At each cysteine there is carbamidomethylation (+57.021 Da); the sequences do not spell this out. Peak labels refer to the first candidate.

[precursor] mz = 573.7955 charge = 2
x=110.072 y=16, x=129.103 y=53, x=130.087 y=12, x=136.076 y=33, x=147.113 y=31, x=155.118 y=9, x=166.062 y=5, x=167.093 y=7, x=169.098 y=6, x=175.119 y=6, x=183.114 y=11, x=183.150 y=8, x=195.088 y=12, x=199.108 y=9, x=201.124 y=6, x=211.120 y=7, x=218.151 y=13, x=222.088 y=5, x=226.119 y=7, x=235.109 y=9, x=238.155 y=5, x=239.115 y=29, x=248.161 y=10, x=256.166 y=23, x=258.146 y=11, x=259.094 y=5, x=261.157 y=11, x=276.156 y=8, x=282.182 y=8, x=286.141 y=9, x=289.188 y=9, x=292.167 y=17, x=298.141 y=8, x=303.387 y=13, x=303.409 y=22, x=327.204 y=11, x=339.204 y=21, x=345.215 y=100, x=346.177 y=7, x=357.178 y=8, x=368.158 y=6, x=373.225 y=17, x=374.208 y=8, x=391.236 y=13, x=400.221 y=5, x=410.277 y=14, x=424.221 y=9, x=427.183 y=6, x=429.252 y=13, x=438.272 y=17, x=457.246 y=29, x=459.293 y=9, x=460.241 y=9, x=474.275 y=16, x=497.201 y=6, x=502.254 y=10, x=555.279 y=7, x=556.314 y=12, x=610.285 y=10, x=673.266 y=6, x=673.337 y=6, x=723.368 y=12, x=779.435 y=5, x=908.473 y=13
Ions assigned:
  147.113 y1 +K
  261.157 y2 +N
  424.221 y3 +Y
  779.435 y6 +ELL
  908.473 y7 +E
  239.115 b2 +TH
  368.158 b3 +E
  497.201 b4 +E
  610.285 b5 +L
  723.368 b6 +L
  129.103 y1-H2O
  130.087 y1-NH3
  211.120 a2
  110.072 imm H
  136.076 imm Y
Sequence: THEELLYNK (almost certain, 99%)
Modified residues: none
Precursor error: +4.1 ppm
Cleavages seen: 7 of 8
Protein: NADH dehydrogenase (ubiquinone) 23 kDa subunit (ND-23, Q9VF27)
Residues: 184-192
Neutral mass: 1145.576 Da
Specificity: one end was not made by the enzyme
Residues the ladder does not order: T1-H2

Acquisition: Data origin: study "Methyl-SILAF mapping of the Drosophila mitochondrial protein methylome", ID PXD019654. The sample material stems from Drosophila melanogaster. Proteins were proteolysed with trypsin. Tandem mass spectra were obtained by HCD.